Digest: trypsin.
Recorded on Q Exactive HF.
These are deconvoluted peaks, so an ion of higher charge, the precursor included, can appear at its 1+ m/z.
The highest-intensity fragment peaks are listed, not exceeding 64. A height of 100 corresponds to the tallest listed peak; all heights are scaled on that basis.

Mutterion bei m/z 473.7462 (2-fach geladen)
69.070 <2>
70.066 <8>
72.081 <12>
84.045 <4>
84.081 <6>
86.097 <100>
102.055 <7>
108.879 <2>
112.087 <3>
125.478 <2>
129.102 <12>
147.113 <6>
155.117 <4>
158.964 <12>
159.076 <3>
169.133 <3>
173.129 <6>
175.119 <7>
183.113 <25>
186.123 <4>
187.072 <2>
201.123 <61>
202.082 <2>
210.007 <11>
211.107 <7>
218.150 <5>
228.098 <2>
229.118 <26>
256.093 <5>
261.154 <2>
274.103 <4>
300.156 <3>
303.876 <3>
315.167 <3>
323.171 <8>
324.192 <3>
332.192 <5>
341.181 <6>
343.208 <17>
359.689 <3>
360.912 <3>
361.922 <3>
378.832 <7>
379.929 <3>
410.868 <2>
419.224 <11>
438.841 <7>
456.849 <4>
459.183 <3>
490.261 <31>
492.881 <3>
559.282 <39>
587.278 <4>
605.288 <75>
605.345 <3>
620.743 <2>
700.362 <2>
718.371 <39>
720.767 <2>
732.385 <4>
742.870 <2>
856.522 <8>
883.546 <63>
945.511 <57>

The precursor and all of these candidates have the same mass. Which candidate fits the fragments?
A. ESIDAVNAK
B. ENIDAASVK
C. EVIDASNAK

It's C: EVIDASNAK. The matched b and y ions number 3 for A, 1 for B and 9 for C.

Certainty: 99%
Matched peaks: 72.081 (imm(V)); 84.045 (imm(E-H2O)); 84.081 (imm(K-NH3)); 86.097 (imm(L/I)); 102.055 (a1); 129.102 (y1-H2O); 147.113 (y1); 159.076 (internal-AS); 187.072 (internal-DA); 201.123 (a2); 202.082 (internal-SN); 211.107 (b2-H2O); 218.150 (y2); 229.118 (b2); 256.093 (internal-DAS-H2O); 274.103 (internal-DAS); 300.156 (internal-IDA); 315.167 (y3-NH3); 324.192 (b3-H2O); 332.192 (y3); 359.689 (y7++); 419.224 (y4); 490.261 (y5); 587.278 (y6-H2O); 605.288 (y6); 700.362 (y7-H2O); 718.371 (y7)